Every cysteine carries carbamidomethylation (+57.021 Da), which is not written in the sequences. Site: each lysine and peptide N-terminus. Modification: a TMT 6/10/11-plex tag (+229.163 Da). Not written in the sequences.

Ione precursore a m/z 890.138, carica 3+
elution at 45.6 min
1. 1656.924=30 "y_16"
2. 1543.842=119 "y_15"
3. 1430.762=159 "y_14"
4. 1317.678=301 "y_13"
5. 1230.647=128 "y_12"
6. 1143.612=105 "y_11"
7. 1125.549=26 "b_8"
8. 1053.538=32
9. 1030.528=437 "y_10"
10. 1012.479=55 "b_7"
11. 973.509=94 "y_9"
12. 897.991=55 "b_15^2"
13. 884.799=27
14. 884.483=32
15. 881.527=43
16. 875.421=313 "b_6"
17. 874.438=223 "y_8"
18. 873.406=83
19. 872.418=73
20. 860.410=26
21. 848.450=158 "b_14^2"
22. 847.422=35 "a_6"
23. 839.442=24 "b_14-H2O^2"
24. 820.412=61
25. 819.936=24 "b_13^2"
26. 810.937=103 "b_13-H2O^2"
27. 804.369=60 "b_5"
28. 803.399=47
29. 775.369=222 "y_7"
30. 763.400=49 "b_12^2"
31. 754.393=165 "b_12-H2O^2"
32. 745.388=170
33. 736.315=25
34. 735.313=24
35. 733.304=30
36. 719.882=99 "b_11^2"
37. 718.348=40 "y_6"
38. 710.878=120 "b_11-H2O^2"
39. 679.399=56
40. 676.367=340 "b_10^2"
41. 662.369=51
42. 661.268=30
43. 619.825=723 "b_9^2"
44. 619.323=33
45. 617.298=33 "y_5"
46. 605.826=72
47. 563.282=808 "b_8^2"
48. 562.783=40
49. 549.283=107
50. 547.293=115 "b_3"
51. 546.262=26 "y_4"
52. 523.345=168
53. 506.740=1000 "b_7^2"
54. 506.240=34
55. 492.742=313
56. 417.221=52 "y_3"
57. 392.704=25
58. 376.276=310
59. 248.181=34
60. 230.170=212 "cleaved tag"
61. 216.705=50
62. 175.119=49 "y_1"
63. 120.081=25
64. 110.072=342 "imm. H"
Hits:
1) STEPCAHLLISSIGVVGTAEQNR (99%)
Modifications: only the fixed ones
Calculated mass: 2667.3853 Da
Share of listed intensity explained: 77%
Bonds covered: 18 of 22
From protein: D-dopachrome decarboxylase (Ddt, P80254)
Protein's organism: Rattus norvegicus
Neutral mass: 2667.392 Da
Order taken from the database: S1-E3, P4-C5, Q21-N22

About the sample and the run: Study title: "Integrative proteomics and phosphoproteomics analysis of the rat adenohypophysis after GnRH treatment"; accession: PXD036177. Taxon: Rattus norvegicus. The sample: material: adenohypophysis; multiplexed conditions: negative control and GnRH (gonadorelin) treated. The proteins had been digested by trypsin. Run on Q Exactive HF, fragmented with HCD.